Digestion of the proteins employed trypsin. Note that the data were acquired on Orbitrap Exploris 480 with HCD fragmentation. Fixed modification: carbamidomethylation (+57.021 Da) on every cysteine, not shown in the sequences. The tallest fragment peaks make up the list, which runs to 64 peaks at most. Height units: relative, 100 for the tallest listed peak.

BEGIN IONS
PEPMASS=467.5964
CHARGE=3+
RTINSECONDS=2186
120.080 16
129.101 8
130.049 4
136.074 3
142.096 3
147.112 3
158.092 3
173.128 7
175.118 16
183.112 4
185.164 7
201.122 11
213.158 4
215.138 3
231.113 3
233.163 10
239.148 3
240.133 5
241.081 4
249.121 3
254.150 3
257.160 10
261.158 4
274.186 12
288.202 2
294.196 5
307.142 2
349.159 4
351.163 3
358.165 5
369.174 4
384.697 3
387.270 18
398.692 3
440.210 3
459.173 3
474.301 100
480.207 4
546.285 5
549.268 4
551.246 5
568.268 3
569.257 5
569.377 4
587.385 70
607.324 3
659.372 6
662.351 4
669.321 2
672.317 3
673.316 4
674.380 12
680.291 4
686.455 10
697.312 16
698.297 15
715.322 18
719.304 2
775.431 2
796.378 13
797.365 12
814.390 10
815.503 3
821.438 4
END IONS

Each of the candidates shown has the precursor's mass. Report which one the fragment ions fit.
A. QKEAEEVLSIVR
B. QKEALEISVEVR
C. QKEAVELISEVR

A. Matched b and y ion counts: 12 for A, 3 for B and 3 for C.

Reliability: 99%
Peak annotations:
mz,ion
474.301,y4
587.385,y5
715.322,b6
387.270,y3
697.312,b6-H2O
175.118,y1
120.080,b2-H2O²⁺
698.297,b6-NH3
796.378,b7-H2O
274.186,y2
797.365,b7-NH3
201.122,internal-LS
686.455,y6
814.390,b7
257.160,b2
173.128,internal-LS-CO
185.164,internal-VL-CO
294.196,y5²⁺
358.165,b6²⁺
569.257,b5-NH3
240.133,b2-NH3
349.159,b6-H2O²⁺
183.112,internal-LS-H2O
569.377,y5-H2O
213.158,internal-VL
369.174,b3-NH3
568.268,b5-H2O
398.692,b7-H2O²⁺
459.173,internal-EAEE
815.503,y7
239.148,b2-H2O
158.092,y1-NH3
440.210,b4-NH3